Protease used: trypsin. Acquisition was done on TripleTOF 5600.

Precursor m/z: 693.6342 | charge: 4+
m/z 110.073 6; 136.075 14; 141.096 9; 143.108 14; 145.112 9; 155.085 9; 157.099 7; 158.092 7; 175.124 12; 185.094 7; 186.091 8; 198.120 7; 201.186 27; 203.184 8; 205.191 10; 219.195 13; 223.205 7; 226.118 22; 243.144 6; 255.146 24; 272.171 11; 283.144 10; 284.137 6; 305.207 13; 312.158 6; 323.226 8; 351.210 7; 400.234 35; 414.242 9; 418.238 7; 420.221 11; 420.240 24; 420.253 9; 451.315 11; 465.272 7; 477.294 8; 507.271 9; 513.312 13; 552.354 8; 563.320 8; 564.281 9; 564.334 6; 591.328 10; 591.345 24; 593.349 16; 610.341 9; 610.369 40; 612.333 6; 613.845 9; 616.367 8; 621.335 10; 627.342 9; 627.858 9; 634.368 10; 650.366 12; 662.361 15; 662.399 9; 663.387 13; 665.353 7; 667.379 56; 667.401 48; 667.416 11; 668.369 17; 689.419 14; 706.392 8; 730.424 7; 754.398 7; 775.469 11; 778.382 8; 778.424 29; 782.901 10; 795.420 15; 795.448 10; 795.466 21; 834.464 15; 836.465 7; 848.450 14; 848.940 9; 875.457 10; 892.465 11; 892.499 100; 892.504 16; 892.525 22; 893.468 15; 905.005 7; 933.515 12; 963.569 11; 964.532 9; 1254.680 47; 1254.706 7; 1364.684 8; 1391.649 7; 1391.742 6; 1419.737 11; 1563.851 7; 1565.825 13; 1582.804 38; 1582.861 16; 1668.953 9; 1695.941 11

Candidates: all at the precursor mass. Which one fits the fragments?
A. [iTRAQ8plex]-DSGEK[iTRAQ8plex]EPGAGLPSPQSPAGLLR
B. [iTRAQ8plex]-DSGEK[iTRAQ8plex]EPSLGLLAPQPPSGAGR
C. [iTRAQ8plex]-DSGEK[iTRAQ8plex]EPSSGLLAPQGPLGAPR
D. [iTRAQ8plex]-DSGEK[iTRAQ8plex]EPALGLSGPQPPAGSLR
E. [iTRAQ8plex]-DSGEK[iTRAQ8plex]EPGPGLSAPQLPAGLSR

C = [iTRAQ8plex]-DSGEK[iTRAQ8plex]EPSSGLLAPQGPLGAPR.

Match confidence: confident
Explained peaks: y1-NH3+ (158.092); internal GAP (226.118); y2-NH3+ (255.146); y2+ (272.171); y4+ (400.234); b1+ (420.240); b2+ (507.271); y5+ (513.312); b5++ (563.320); y6-NH3+ (593.349); y6+ (610.369); y7-NH3+ (650.366); y7+ (667.379); b9-H2O++ (754.398); y8-NH3+ (778.424); b10-H2O++ (782.901); y8+ (795.448); b11++ (848.450); y9-NH3+ (875.457); y9+ (892.499); b12++ (905.005); b6+ (1254.680); b10+ (1582.804)